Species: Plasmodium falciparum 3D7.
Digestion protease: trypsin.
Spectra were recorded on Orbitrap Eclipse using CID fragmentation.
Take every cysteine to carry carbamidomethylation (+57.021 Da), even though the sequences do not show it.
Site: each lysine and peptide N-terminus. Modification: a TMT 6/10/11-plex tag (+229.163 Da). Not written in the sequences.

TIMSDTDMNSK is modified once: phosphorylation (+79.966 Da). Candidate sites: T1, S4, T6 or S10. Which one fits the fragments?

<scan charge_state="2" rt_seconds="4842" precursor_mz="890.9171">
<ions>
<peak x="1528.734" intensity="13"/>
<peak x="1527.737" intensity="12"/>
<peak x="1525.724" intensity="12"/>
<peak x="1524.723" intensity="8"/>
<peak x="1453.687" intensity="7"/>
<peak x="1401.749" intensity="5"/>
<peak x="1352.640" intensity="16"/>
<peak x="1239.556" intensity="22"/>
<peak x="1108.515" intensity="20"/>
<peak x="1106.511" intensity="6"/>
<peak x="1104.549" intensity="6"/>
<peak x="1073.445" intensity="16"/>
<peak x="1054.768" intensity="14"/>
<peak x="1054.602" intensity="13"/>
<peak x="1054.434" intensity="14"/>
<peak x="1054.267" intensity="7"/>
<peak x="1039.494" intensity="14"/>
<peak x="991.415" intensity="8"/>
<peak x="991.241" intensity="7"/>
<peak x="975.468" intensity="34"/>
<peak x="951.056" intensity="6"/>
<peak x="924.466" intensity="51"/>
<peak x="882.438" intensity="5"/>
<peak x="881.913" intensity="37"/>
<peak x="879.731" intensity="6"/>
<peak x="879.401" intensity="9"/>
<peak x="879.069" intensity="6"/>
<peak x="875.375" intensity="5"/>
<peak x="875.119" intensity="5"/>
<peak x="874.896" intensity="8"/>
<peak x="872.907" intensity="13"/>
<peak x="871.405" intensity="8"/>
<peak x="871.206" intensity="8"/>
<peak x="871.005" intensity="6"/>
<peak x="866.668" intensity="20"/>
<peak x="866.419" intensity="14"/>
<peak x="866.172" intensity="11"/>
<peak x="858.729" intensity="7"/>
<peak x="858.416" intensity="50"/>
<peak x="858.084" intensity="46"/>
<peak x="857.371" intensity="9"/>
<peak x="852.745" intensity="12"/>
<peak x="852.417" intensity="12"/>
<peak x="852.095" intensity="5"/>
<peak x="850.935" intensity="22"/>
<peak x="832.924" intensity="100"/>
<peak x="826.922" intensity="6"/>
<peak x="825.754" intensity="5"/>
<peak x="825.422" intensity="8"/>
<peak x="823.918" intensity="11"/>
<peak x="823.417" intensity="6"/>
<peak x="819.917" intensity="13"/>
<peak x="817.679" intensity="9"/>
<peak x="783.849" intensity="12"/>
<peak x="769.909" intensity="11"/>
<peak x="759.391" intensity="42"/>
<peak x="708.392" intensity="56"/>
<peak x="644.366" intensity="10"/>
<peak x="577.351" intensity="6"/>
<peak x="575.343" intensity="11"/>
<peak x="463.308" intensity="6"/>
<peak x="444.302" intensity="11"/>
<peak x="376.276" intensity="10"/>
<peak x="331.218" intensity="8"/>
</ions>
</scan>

There is a fit between b5 at 857.371, y6 at 924.466 and y7 at 1039.494 and S4, and none between b5 at 857.371, y6 at 924.466 and y7 at 1039.494 and T6. ion(s): b1 at 331.218, b2 at 444.302 and b3 at 575.343 | fits: S4 | does not fit: T1. The assignment to S4 agrees with y4 at 708.392, y6 at 924.466 and b7 at 1073.445, while the assignment to S10 does not. Site assignment: S4 (TIMS[Phospho]DTDMNSK).

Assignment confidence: 99%
Fragment assignments: b1 331.218, y1 376.276, b2 444.302, y2 463.308, b3 575.343, y3 577.351, b4-H3PO4 644.366, y4 708.392, b5-H3PO4 759.391, y5 823.417, b5 857.371, precursor-H2O²⁺ 881.913, y6 924.466, b7-H3PO4 975.468, y7 1039.494, b7 1073.445, b8-H3PO4 1106.511, y8-H3PO4 1108.515, y9-H3PO4 1239.556, y10-H3PO4 1352.640